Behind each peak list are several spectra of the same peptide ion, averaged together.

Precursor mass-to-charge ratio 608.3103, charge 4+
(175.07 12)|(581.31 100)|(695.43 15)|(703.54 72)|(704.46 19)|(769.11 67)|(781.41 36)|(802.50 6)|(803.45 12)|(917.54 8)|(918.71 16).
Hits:
1. IGDAHTIGTRPDNGMLSLGVSYR	strong, 90%
Share of listed intensity explained: 84%
Protein: Outer membrane protein A (ompA, P0A910)
Taxon: Escherichia coli
Matched peaks:
- y1, 175.07
- y5, 581.31
- y7, 781.41
- y17(2+), 918.71
- b14(2+), 703.54
- b15(2+), 769.11

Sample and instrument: The sample material stems from Escherichia coli. Method used for fragmentation: HCD. Low-resolution MS/MS; allow 0.5 m/z on fragment masses.